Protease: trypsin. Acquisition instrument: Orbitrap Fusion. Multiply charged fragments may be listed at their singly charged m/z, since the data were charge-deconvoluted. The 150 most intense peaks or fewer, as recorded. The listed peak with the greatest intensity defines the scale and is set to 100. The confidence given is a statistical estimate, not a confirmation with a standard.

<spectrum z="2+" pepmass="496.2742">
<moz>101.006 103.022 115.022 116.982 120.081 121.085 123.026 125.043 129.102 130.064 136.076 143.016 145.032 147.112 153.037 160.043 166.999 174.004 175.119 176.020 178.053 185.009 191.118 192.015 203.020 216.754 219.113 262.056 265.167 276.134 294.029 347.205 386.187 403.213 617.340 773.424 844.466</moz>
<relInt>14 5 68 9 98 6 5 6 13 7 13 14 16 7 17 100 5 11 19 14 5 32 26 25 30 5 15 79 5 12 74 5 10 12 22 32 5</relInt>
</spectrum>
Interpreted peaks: 120.08 -> F immonium | 121.09 -> F immonium iso1 | 175.12 -> y1+ | 191.12 -> a2+ | 219.11 -> b2+ | 276.13 -> b3+ | 386.19 -> y3-NH3+ | 403.21 -> y3+ | 617.34 -> y5+ | 773.42 -> y7+ | 844.47 -> y8+
Proposed peptide: FAGVTLPMR [99%]
Elemental formula: C45H74N12O11S; Mass error: +1.8 ppm; Matched intensity: 31%; Neutral mass: 990.534 Da; Order not fixed by the main ion series: T5-L6, P7-M8